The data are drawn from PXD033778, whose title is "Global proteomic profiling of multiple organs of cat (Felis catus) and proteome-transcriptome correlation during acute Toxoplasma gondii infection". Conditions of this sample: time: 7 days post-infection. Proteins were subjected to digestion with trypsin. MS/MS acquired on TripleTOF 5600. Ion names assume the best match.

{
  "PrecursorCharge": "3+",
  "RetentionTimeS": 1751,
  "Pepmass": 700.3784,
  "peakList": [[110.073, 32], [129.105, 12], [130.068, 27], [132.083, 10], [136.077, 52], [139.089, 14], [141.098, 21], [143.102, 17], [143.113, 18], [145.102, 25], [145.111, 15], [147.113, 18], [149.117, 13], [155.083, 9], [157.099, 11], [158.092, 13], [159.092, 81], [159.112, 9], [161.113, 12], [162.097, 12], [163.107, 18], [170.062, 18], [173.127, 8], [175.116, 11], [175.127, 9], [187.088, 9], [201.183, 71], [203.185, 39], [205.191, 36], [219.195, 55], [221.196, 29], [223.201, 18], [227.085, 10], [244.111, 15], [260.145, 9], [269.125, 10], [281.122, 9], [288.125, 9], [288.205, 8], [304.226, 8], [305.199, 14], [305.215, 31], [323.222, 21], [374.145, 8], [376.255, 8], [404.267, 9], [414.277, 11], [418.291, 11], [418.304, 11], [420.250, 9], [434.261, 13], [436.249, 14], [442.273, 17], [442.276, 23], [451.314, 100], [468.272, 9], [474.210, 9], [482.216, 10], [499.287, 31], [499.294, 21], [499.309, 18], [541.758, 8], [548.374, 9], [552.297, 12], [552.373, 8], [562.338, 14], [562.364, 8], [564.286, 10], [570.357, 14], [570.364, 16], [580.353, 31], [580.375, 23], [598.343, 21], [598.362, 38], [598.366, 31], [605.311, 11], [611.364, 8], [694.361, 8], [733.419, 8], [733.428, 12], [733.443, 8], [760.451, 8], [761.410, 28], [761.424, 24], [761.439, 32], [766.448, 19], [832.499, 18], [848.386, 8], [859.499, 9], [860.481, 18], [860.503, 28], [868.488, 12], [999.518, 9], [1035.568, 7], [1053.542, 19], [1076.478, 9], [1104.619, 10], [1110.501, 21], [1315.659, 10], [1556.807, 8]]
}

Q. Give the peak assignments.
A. 451.31 = y1; 580.35 = y2; 766.45 = y3; 1053.54 = y6; 442.27 = b1; 499.29 = b2; 598.36 = b3; 761.42 = b4; 860.50 = b5; 552.30 = b7²⁺; 1315.66 = b9-H2O; 414.28 = a1; 570.36 = a3; 733.43 = a4; 832.50 = a5; 694.36 = p-H2O³⁺; 110.07 = imm. H; 136.08 = imm. Y; 159.09 = imm. W; 305.22 = cleaved tag

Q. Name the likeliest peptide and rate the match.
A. [+304.2054]-HGVYVWGETWEK[+304.2054] 99%

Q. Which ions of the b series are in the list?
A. b1, b2, b3, b4, b5 and b7.